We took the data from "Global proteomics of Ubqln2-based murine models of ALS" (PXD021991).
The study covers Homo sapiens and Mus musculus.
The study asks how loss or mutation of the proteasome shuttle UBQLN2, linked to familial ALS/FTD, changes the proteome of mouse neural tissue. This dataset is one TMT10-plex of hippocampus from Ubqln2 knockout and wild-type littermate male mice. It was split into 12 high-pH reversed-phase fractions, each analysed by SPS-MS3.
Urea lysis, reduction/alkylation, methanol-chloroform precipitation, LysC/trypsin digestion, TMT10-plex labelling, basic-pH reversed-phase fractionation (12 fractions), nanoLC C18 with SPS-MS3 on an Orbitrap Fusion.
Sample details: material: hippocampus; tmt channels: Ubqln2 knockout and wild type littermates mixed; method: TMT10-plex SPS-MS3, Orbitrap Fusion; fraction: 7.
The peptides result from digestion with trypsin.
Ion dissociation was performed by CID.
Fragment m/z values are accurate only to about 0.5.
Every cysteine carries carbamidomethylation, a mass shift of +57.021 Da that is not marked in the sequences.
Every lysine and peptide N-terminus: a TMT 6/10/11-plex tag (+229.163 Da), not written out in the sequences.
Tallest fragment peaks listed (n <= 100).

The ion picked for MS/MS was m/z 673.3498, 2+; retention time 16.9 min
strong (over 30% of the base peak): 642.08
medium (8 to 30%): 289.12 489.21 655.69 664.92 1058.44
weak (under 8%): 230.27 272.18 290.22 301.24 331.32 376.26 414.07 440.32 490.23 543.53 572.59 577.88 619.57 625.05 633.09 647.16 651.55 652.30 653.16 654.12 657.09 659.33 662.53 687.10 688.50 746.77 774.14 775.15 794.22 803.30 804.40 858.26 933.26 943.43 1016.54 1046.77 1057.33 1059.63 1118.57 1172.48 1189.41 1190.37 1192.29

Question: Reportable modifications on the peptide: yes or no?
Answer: No, nothing to report.

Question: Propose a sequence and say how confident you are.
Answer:
#1 AIEGSSPADNR, probability 99%

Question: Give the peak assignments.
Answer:
272.18	y2-NH3
289.12	y2
543.53	b3
642.08	y6-NH3
803.30	y8
1057.33	b9

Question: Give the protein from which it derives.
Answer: Phosphatidylinositol-3,5-bisphosphate 3-phosphatase MTMR6 (Mtmr6, Q8VE11, Mus musculus), residues 580 to 590.